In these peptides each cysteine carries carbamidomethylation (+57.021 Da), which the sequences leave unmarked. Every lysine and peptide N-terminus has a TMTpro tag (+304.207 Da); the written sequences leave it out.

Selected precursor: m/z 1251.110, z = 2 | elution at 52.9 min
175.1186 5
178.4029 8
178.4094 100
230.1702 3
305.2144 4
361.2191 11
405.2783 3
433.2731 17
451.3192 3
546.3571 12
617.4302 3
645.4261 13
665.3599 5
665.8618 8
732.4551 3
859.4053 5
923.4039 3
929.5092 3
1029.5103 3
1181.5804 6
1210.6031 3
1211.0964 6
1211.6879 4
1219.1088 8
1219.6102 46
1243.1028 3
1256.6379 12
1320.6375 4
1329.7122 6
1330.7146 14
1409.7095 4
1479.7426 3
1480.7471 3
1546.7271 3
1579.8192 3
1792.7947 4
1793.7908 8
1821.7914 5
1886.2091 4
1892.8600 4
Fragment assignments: 175.1186 [y1+], 361.2191 [y3+], 923.4039 [y7+], 1320.6375 [y12+], 433.2731 [b1+], 546.3571 [b2+], 645.4261 [b3+], 732.4551 [b4+], 1181.5804 [b8+], 1479.7426 [b12+], 859.4053 [y7-CH4SO+], 1029.5103 [y9-CH4SO+], 1256.6379 [y12-CH4SO+], 1792.7947 [y17-CH4SO+], 405.2783 [a1+], 617.4302 [a3+], 1219.1088 [parent-CH4SO++], 305.2144 [cleaved tag], 1480.7471 [b12+ M+1]
Peptide call: QLVSCSSDGGIAVWNM(+15.99)DVSR
Match confidence: 90%
Intensity explained: 33% | Bond coverage: 9 of 19 | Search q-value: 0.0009 | Protein's organism: Homo sapiens | Precursor neutral mass: 2500.205 Da

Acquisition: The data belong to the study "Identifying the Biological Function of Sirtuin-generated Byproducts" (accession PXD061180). Source organism: Homo sapiens. Experimental condition: strain: HCT116; material: cell lysate; extract: soluble fraction after 48-58 °C heat gradient; multiplexed treatments: water control, O-acetyl-ADP-ribose, ADP-ribose, nicotinamide, NAD, AMP (1 mM each). Protein digestion was performed with trypsin. Spectra were recorded on Orbitrap Fusion Lumos using HCD fragmentation.